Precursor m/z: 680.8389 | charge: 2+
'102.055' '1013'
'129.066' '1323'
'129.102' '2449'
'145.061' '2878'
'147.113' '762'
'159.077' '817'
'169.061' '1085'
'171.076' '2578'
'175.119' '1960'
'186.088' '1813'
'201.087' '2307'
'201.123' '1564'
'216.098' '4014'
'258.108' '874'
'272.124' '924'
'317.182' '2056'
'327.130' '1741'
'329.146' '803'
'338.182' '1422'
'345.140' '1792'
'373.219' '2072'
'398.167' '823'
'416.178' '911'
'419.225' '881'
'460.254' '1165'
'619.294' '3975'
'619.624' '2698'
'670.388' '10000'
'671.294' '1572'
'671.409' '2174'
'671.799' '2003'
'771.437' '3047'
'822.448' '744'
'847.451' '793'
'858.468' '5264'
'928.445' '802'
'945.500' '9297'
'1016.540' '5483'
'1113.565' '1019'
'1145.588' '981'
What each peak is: y_1 +R = 175.119; y_3 +PT = 373.219; y_4 +S = 460.254; y_6 +PL = 670.388; y_7 +T = 771.437; y_8 +S = 858.468; y_9 +S = 945.500; y_10 +A = 1016.540; y_11 +Q[Deamidated] = 1145.588; b_2 +SG = 145.061; b_3 +A = 216.098; b_4 +Q[Deamidated] = 345.140; b_5 +A = 416.178; b_4-H2O = 327.130; b_5-H2O = 398.167; int(GA) = 129.066; int(AS) = 159.077; int(AQ[Deamidated]) = 201.087; int(LS) = 201.123; int(GAQ[Deamidated]) = 258.108; int(AQ[Deamidated]A) = 272.124; int(GAQ[Deamidated]A) = 329.146
Top candidate: SGAQ[Deamidated]ASSTPLSPTR
ID confidence: 0.99
Precursor error: +0.2 ppm; Explained intensity: 67%; Cleavages seen: 10 of 13; From protein: Prelamin-A/C (LMNA, P02545); Residues: 12-25; Order taken from the database: S1-G2, P9-L10, P12-T13

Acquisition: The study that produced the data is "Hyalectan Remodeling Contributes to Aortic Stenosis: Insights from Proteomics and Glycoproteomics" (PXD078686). Derived from Homo sapiens. Human aortic valve leaflets from heart transplant donors (controls) and from patients with calcific aortic valve disease, the latter split into noncalcified and calcified regions, were profiled by extracellular matrix proteomics to study hyalectan remodelling. This dataset holds the guanidine hydrochloride (core matrisome) extracts. The enzyme used for digestion was trypsin. The measurements used Q Exactive HF as the mass spectrometer and HCD for fragmentation.